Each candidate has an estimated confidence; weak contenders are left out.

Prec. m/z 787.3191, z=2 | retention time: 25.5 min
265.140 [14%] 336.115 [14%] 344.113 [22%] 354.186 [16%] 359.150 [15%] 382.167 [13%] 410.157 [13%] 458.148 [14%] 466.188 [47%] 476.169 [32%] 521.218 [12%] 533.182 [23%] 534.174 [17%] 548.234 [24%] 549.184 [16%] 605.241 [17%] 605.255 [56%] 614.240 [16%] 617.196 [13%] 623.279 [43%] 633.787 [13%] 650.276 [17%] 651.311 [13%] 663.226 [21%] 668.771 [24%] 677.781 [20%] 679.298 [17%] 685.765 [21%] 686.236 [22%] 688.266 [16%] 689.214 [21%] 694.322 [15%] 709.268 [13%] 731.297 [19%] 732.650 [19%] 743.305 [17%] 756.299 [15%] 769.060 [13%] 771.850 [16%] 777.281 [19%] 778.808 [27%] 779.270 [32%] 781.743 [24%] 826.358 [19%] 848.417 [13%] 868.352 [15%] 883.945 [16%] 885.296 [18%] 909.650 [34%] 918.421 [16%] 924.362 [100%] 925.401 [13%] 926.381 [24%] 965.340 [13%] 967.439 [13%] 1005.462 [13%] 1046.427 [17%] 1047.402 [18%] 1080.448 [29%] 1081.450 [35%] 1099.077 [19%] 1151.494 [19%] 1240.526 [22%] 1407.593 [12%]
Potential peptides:
- GYDSAGVGFDGGNDKD, 80%
Measured neutral mass: 1572.624 Da
Peak assignments:
265.140 [14%](unknown) 336.115 [14%](b(3)) 344.113 [22%](unknown) 354.186 [16%](unknown) 359.150 [15%](y(3)-H2O) 382.167 [13%](unknown) 410.157 [13%](unknown) 458.148 [14%](unknown) 466.188 [47%](unknown) 476.169 [32%](b(5)-H2O) 521.218 [12%](unknown) 533.182 [23%](unknown) 534.174 [17%](unknown) 548.234 [24%](y(5)) 549.184 [16%](unknown) 605.241 [17%](unknown) 605.255 [56%](y(6)) 614.240 [16%](unknown) 617.196 [13%](unknown) 623.279 [43%](unknown) 633.787 [13%](unknown) 650.276 [17%](b(7)) 651.311 [13%](unknown) 663.226 [21%](unknown) 668.771 [24%](y(14)-NH3++) 677.781 [20%](unknown) 679.298 [17%](unknown) 685.765 [21%](unknown) 686.236 [22%](unknown) 688.266 [16%](unknown) 689.214 [21%](unknown) 694.322 [15%](unknown) 709.268 [13%](unknown) 731.297 [19%](unknown) 732.650 [19%](unknown) 743.305 [17%](unknown) 756.299 [15%](unknown) 769.060 [13%](unknown) 771.850 [16%](unknown) 777.281 [19%](unknown) 778.808 [27%](p-NH3++) 779.270 [32%](unknown) 781.743 [24%](unknown) 826.358 [19%](unknown) 848.417 [13%](unknown) 868.352 [15%](unknown) 883.945 [16%](unknown) 885.296 [18%](unknown) 909.650 [34%](unknown) 918.421 [16%](unknown) 924.362 [100%](y(9)) 925.401 [13%](unknown) 926.381 [24%](unknown) 965.340 [13%](unknown) 967.439 [13%](unknown) 1005.462 [13%](unknown) 1046.427 [17%](unknown) 1047.402 [18%](unknown) 1080.448 [29%](y(11)) 1081.450 [35%](y(11) 13C) 1099.077 [19%](unknown) 1151.494 [19%](y(12)) 1240.526 [22%](unknown) 1407.593 [12%](unknown)

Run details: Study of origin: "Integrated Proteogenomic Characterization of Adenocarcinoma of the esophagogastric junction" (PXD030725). Sample source (organism): Homo sapiens. Sample details: material: esophagogastric junction tissue. Digest: trypsin. Recorded on autoflex.